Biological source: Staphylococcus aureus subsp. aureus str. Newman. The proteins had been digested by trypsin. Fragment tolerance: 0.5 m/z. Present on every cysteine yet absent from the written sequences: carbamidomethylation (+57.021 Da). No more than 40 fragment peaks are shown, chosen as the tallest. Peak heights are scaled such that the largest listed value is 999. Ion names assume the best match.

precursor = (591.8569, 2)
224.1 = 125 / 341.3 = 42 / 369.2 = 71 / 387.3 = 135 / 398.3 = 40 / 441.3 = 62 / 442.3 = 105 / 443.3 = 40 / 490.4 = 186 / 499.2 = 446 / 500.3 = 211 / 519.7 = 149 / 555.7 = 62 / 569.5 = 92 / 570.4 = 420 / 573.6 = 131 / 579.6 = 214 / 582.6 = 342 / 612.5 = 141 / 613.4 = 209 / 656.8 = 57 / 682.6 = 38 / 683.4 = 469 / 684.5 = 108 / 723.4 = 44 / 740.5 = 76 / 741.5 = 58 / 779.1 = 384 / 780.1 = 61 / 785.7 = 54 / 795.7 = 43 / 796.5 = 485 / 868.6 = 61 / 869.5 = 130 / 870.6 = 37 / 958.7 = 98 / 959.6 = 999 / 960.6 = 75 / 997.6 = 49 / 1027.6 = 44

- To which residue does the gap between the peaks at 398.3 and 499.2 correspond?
  Taking the difference yields 100.9, in agreement with threonine (T), residue mass 101.0.

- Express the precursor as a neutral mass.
  Applying (m/z − 1.00728) × 2 yields 1181.699 Da.

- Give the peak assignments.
  398.3 = y4+; 499.2 = y5+ +T; 570.4 = y6+ +A; 683.4 = y7+ +I; 796.5 = y8+ +L; 959.6 = y9+ +Y; 224.1 = b2+ +SK[+8.0142]; 387.3 = b3+ +Y; 500.3 = b4+ +L; 613.4 = b5+ +I; 684.5 = b6+ +A; 369.2 = b3-H2O+; 868.6 = b8-H2O+; 869.5 = b8-NH3+; 582.6 = prec-H2O++; 870.6 = b8-NH3+ isotope; 960.6 = y9+ isotope

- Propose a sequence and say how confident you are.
  SK[+8.0142]YLIATTAAK[+8.0142] [99%]

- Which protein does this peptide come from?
  DNA-directed RNA polymerase subunit omega (rpoZ, P66725), residues 15 to 25.